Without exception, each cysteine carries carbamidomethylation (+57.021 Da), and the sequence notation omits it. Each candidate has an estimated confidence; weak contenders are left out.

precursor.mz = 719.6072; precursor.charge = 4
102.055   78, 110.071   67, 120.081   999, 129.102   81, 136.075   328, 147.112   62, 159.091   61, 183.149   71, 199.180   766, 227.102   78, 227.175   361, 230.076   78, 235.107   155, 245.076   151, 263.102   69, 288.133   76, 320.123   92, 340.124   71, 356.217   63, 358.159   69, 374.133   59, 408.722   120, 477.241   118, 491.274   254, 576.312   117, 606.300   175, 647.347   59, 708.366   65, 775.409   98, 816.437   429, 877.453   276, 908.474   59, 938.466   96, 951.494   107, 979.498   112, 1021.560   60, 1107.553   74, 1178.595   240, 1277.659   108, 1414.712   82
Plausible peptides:
1) LLEDFGDGGAFPEIHVAQYPLDMGRK (fairly high, 90%)
Theoretical neutral mass: 2874.4011 Da
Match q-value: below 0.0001
Source protein: SNW domain-containing protein 1 (SNW1, Q13573)
Protein positions: 54-79
Residues the ladder does not order: D4-F11, P12-I14, P20-L21, M23-R25
Peak annotations: {"immonium F": 120.081, "a(2)": 199.180, "y(7)": 816.437, "b(2)": 227.175, "immonium Y": 136.075, "y(15)^2": 877.453, "y(4)": 491.274, "y(10)": 1178.595, "y(5)": 606.300, "internal-DF-28": 235.107, "internal-ED": 245.076, "y(7)^2": 408.722, "internal-PEIH": 477.241, "internal-PEIHV": 576.312, "y(8)": 979.498, "y(11)": 1277.659, "internal-DFG": 320.123, "y(12)": 1414.712, "y(1)-18": 129.102, "internal-PE": 227.102, "internal-GDG": 230.076, "immonium E": 102.055, "y(9)": 1107.553, "internal-DF": 263.102, "internal-LED": 358.159, "immonium H": 110.071, "b(3)": 356.217, "y(1)": 147.112, "internal-PEIHVA": 647.347}

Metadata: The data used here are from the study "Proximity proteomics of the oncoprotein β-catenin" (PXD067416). The sample material stems from Homo sapiens. Recorded for this sample: strain: HEK293T; material: cells, streptavidin pull-down of biotinylated proteins; treatment: biotin; dose: 500 µM biotin; time: 3 h biotin labelling; medium: DMEM with 10% fetal bovine serum. Digestion of the proteins employed trypsin. Instrument and fragmentation method: LTQ Orbitrap Velos, HCD.